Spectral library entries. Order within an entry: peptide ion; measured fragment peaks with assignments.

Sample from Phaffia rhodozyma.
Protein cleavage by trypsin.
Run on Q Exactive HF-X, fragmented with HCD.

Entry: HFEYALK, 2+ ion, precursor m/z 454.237
110.072 100 H immonium
115.050 9
120.081 57 F immonium
127.087 10
129.066 10
129.102 67 y1-H2O+
130.086 53 y1-NH3+
136.076 18 Y immonium
141.066 9
147.076 18
147.113 71 y1+
155.081 17
159.092 11
160.502 9
169.097 8
170.060 8
173.128 15
175.071 16
175.119 35
176.107 9
183.149 17
184.073 27
185.129 9
187.108 8
187.144 8
197.128 9
200.452 8
201.123 14
215.139 8
217.905 15
221.092 9
221.128 18
226.118 9
227.114 9
233.165 9
235.119 8
244.129 8
251.150 20
257.139 16 a2+
260.197 23 y2+
270.143 8
285.134 21 b2+
333.188 20
342.064 8
359.065 18
383.683 10
396.165 8 b3-H2O+
411.225 15
414.175 10 b3+
446.272 13
501.303 23
517.309 39
567.299 9
577.239 10 b4+
579.417 9
620.361 40
629.304 14
648.279 26 b5+
716.327 12
732.401 9
733.445 13
770.404 18 y6+
902.420 9
905.348 8
Probability correct: 99%